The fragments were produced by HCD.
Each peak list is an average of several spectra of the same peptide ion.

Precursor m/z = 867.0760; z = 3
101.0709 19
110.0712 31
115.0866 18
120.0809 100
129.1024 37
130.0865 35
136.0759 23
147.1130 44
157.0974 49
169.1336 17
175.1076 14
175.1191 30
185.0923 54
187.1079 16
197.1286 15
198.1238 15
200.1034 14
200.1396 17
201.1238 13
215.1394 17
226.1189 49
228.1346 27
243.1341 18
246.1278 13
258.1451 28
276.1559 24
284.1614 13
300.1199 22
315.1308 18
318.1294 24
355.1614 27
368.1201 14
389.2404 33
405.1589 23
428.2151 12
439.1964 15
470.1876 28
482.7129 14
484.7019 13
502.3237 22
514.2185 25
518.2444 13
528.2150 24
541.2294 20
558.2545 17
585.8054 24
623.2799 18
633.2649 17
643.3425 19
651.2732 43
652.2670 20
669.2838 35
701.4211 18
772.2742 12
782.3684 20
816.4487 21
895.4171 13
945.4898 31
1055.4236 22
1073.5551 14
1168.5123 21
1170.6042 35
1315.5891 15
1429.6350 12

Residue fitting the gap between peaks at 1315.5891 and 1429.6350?
The residue matching the gap of 114.0459 is asparagine (N), residue mass 114.0429.

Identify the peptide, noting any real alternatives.
1. SPVN[Deamidated]DHPFC[Carbamidomethyl]LFNPQEDAQILEK | near certain, 99%

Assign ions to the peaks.
120.0809 [immonium F], 185.0923 [b2], 157.0974 [a2], 226.1189 [int(PQ)], 147.1130 [y1], 651.2732 [b6], 129.1024 [y1-H2O], 1170.6042 [y10], 669.2838 [int(PQEDAQ)], 130.0865 [y1-NH3], 389.2404 [y3], 945.4898 [y8], 110.0712 [immonium H], 258.1451 [y2-H2O], 470.1876 [int(PQED)], 355.1614 [int(PQE)], 514.2185 [b5], 585.8054 [y10++], 276.1559 [y2], 528.2150 [b9++], 405.1589 [int(PFC[Carbamidomethyl])], 502.3237 [y4], 1055.4236 [b9], 1168.5123 [b10], 816.4487 [y7], 652.2670 [b6 13C], 541.2294 [int(PQEDA)], 101.0709 [immonium Q], 623.2799 [a6], 315.1308 [int(DAQ)], 701.4211 [y6], 243.1341 [int(LE)], 169.1336 [int(PV-CO)], 215.1394 [int(LE-CO)], 633.2649 [b6-H2O], 439.1964 [b8-H2O++], 197.1286 [int(PV)], 1315.5891 [b11], 198.1238 [int(PQ-CO)], 200.1034 [int(AQ)], 368.1201 [int(N[Deamidated]DH)], 1073.5551 [y9], 284.1614 [b3], 518.2444 [int(PFC[Carbamidomethyl]L)], 428.2151 [int(DAQI)], 1429.6350 [b12]

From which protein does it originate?
Serine/threonine kinase YeaG (yeaG, P0ACY3), residues 142 to 163.